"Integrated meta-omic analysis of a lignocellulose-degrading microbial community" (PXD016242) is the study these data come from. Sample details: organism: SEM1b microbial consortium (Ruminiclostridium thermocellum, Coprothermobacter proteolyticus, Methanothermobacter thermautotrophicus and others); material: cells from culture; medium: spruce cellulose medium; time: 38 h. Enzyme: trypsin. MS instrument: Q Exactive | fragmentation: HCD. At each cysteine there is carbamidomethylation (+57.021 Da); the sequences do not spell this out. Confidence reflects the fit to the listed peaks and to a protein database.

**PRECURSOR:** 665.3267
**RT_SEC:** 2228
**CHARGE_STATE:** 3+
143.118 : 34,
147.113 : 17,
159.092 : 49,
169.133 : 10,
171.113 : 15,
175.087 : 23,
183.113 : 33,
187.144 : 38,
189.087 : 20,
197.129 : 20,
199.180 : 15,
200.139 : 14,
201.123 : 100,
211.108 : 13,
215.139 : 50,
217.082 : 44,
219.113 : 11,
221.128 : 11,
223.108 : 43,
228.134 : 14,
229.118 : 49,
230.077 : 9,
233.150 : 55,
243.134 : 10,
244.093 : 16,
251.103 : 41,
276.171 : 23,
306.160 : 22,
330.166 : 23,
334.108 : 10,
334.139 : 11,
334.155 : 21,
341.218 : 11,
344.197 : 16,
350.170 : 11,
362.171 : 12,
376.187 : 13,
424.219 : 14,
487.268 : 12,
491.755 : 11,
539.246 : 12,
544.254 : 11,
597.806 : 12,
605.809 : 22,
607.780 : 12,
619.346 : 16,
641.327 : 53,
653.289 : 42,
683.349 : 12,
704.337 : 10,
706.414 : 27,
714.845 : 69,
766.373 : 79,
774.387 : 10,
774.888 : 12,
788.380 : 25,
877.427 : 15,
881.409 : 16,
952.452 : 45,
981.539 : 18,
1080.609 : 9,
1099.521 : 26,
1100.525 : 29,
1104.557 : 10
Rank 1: ITFKEPEHIDAM[+15.9949]FADTL
P(correct): 99%
Modified residues: oxidation on M12
Monoisotopic mass: 1992.9503 Da
Mass error: +4.0 ppm
Share of listed intensity explained: 28%
Protein: Amidohydrolase family, putative (COPRO5265_0712, B5Y8G3)
Residues: 30-46
Stretches of unproven order: I1-T2, F3-E5, P6-H8, I9-D10, A14-D15, T16-L17
Assigned peaks: 714.845 -> b12^2+; 233.150 -> y2; 641.327 -> b11^2+; 215.139 -> b2; 187.144 -> a2; 788.380 -> b13^2+; 330.166 -> y3-18; 605.809 -> b10^2+; 197.129 -> b2-18; 619.346 -> b5; 881.409 -> b15^2+; 344.197 -> b3-18; 334.139 -> internal FAD; 491.755 -> b8^2+; 334.108 -> internal DAM[+15.9949]